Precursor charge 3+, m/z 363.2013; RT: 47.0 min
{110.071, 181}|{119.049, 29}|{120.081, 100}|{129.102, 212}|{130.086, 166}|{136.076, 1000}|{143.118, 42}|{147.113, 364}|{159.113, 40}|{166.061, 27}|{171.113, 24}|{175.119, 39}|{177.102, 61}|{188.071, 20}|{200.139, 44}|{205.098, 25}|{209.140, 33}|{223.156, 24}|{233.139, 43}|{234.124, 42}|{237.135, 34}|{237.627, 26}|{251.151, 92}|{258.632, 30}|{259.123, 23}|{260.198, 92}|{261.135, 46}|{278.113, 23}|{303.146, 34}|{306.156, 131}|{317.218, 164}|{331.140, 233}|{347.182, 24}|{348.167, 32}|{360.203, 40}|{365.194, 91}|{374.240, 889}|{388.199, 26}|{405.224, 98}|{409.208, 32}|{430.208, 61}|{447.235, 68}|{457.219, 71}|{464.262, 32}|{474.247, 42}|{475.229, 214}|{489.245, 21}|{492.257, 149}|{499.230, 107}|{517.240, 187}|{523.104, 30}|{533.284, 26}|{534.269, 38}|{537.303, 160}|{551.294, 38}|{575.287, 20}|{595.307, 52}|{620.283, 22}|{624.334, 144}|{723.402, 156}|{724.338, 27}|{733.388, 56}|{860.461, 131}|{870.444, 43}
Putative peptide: NLHVSYGGIK, probability 99%
Mods: none; Elemental formula: C49H78N14O14; Precursor error: -0.1 ppm; Matched intensity: 66%; Bond coverage: 8 of 9; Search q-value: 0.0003; Order not shown by the fragments: N1-L2
What each peak is: Imm-H (110.071), y1-H2O (129.102), y1-NH3 (130.086), Imm-Y (136.076), internal GI-CO (143.118), y1 (147.113), y3 2+ (159.113), internal GI (171.113), a2 (200.139), internal HV-CO (209.140), internal LH-CO (223.156), internal HV (237.135), internal LH (251.151), y2 (260.198), internal YGG (278.113), y3 (317.218), b3-H2O (347.182), b3-NH3 (348.167), b3 (365.194), y4 (374.240), b4-NH3 (447.235), b4 (464.262), b5-H2O (533.284), b5-NH3 (534.269), y5 (537.303), b5 (551.294), y6 (624.334), y7 (723.402), y8 (860.461)

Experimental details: The digest was prepared with trypsin. Data were collected on Orbitrap Exploris 480.